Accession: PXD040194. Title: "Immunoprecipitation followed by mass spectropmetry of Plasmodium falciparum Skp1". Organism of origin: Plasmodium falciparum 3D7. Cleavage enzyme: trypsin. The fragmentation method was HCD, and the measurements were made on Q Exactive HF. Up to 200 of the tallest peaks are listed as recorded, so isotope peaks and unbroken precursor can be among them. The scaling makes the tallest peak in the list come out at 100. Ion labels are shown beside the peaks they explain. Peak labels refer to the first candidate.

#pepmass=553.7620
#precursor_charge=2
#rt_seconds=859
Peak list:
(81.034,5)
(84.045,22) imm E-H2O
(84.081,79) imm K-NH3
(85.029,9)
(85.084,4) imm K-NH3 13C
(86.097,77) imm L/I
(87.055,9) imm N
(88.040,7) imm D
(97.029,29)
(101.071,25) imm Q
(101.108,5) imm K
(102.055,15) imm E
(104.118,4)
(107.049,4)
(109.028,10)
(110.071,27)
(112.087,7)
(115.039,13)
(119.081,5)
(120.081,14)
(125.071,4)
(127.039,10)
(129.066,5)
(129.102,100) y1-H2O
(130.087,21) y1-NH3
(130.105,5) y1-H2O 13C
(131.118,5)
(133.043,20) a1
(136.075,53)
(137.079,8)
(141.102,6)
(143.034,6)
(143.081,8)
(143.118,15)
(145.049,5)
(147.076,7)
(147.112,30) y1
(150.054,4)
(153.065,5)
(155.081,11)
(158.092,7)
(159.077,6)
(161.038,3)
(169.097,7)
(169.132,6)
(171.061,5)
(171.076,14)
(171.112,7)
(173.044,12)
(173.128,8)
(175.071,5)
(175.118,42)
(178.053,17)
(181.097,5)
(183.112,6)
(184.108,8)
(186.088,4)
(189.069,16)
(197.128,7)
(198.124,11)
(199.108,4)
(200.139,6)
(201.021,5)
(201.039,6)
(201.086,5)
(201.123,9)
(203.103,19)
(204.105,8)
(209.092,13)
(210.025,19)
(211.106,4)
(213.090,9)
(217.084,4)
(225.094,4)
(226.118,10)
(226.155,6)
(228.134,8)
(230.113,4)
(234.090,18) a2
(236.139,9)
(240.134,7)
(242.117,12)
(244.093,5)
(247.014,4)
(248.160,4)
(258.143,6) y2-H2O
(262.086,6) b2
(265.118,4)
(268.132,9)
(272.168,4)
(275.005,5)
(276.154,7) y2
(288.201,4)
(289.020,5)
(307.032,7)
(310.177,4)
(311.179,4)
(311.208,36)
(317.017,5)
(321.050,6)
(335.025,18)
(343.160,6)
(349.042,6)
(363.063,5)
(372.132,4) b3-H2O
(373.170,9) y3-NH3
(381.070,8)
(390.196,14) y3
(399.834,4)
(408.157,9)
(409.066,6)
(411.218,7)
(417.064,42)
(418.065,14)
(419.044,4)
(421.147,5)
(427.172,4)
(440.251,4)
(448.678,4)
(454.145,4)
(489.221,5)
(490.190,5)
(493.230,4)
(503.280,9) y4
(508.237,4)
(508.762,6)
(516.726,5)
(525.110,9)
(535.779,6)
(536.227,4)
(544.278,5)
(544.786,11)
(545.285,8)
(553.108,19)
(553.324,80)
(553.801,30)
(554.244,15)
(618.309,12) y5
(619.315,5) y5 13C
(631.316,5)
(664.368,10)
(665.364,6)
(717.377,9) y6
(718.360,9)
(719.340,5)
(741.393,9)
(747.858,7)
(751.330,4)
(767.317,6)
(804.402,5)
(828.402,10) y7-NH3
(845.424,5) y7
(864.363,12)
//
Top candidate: C(+57.02)TQVDINEK [0.99]
Chemical formula: C44H75N13O18S | Monoisotopic mass: 1105.5074 Da | Precursor mass error: +1.9 ppm | Share of listed intensity explained: 31% | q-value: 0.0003 | Taxon: Plasmodium falciparum | Precursor neutral mass: 1105.509 Da | Stretches of unproven order: C1-T2